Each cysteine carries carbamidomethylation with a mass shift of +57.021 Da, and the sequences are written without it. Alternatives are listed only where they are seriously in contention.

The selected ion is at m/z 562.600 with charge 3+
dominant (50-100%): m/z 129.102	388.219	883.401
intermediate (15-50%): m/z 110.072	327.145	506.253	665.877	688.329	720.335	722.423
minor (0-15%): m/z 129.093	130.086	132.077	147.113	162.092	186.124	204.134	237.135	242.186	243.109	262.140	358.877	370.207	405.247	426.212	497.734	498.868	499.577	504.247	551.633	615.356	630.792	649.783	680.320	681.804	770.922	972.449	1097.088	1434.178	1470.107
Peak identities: Imm-H = 110.072 | y1-H2O = 129.102 | y1-NH3 = 130.086 | y1 = 147.113 | a1 = 162.092 | y2-H2O = 186.124 | y2 = 204.134 | b2 = 327.145 | y4-H2O = 370.207 | y4 = 388.219 | b3 = 426.212 | y12++ = 630.792 | b11++ = 649.783 | y13++ = 680.320 | y7 = 688.329
Proposed peptides: {"(ac)-FHVEEEGKGQDPSGK": "strong"}
Modified residues: acetylation on the N-terminus
Chemical formula: C72H108N20O27
Monoisotopic mass: 1684.7693 Da
Protein's organism: Homo sapiens
Order not fixed by the main ion series: F1-H2, E4-K8, G9-D11, P12-S13

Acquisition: The specimen is from Homo sapiens. Digestion enzyme: trypsin. The fragments were produced by HCD.